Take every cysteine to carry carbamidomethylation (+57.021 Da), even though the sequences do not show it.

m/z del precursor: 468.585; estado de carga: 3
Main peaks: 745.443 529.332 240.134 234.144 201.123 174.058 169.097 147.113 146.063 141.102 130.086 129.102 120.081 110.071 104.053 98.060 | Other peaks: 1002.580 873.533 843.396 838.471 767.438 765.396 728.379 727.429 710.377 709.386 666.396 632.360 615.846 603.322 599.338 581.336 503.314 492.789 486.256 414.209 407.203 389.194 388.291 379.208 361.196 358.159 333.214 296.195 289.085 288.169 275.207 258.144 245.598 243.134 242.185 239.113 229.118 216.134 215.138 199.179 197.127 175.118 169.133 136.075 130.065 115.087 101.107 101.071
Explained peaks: 147.113 -> y1 +K, 275.207 -> y2 +K, 388.291 -> y3 +L, 503.314 -> y4 +D, 632.360 -> y5 +E, 745.443 -> y6 +I, 873.533 -> y7 +K, 1002.580 -> y8 +E, 615.846 -> y10++ +DI, 174.058 -> b1 +(ac)-M, 289.085 -> b2 +D, 129.102 -> y1-H2O, 130.086 -> y1-NH3, 727.429 -> y6-H2O, 492.789 -> y8-H2O++, 146.063 -> a1, 358.159 -> DIE internal, 486.256 -> DIEK internal, 101.107 -> K immonium, 104.053 -> M immonium
Interpretation: (ac)-MDIEKIEDLKK - confident
Modified residues: acetylation on the N-terminus; Formula: C61H106N14O21S; Share of listed intensity explained: 48%; Taxon: Plasmodium berghei; Order not fixed by the main ion series: none

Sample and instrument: Protease: trypsin. The measurements were made on Q Exactive Plus.